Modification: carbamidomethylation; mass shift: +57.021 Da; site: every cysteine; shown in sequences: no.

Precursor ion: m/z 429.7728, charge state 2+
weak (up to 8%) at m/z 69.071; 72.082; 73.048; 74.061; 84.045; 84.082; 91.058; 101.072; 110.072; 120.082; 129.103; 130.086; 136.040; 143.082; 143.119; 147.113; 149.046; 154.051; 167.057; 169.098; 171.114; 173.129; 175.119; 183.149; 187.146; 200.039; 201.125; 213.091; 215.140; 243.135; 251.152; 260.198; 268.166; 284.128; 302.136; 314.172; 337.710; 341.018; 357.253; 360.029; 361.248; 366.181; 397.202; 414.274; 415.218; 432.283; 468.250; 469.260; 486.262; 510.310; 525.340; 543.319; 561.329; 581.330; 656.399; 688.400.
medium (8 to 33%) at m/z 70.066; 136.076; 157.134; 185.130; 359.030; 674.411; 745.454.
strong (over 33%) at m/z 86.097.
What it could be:
1. LALEATIK (confidence 0.99)
Mods: none
Formula: C39H71N9O12
Matched intensity: 65%
Protein match: Solute carrier family 12 member 1 (SLC12A1, Q13621)
Organism: Homo sapiens
Peaks accounted for: 86.097 (Imm-L/I), 157.134 (a2), 185.130 (b2), 674.411 (y6), 745.454 (y7), 147.113 (y1), 561.329 (y5), 432.283 (y4), 260.198 (y2), 129.103 (y1-H2O), 84.082 (Imm-K-NH3), 361.248 (y3), 415.218 (internal LEAT), 130.086 (y1-NH3), 243.135 (internal LE), 84.045 (Imm-E-H2O), 215.140 (internal TI), 314.172 (internal ALE), 543.319 (y5-H2O), 284.128 (internal EAT-H2O), 656.399 (y6-H2O), 302.136 (internal EAT), 187.146 (internal TI-CO), 414.274 (y4-H2O), 337.710 (y6++), 74.061 (Imm-T), 581.330 (b6-H2O)

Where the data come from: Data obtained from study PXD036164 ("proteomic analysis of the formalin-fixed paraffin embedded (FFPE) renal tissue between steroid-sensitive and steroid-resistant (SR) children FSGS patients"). The sample was prepared from Homo sapiens. The sample: material: kidney biopsy, formalin-fixed paraffin-embedded; clinical group: focal segmental glomerulosclerosis (children). Protease: trypsin. Fragmentation: HCD; instrument: Q Exactive HF.